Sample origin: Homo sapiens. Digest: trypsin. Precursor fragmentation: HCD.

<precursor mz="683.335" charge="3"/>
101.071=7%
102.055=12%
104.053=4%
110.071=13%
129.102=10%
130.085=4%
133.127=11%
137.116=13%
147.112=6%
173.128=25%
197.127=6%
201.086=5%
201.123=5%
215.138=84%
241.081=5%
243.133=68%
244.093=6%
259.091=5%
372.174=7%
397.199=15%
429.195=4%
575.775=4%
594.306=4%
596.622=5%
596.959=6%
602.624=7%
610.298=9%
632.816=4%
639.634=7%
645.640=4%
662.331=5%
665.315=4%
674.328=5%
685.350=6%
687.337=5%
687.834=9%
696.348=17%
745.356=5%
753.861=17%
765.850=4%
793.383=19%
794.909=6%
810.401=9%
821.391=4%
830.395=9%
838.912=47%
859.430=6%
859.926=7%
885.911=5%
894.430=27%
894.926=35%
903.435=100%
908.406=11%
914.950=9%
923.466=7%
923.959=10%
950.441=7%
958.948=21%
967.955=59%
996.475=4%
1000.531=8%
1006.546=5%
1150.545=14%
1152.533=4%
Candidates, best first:
1. IEEGLDQINKDMRETEK - confident
Modified residues: none
Calculated mass: 2046.9892 Da
Organism: Homo sapiens
Assigned peaks: [(101.07, "imm Q"), (102.06, "imm E"), (104.05, "imm M"), (129.10, "y(1)-H2O"), (130.09, "y(1)-NH3"), (147.11, "y(1)"), (215.14, "a(2)"), (241.08, "int(EE-H2O)"), (243.13, "b(2)"), (244.09, "int(DQ)"), (259.09, "int(EE)"), (372.17, "b(3)"), (397.20, "y(6)^2"), (429.20, "b(4)"), (575.78, "y(9)^2"), (602.62, "y(15)^3"), (645.64, "y(16)^3"), (687.34, "y(11)-H2O^2"), (687.83, "y(11)-NH3^2"), (696.35, "y(11)^2"), (753.86, "y(12)^2"), (793.38, "y(6)"), (810.40, "y(13)^2"), (830.40, "y(14)-NH3^2"), (838.91, "y(14)^2"), (894.43, "y(15)-H2O^2"), (894.93, "y(15)-NH3^2"), (903.44, "y(15)^2"), (908.41, "y(7)"), (958.95, "y(16)-H2O^2"), (967.96, "y(16)^2"), (1150.55, "y(9)")]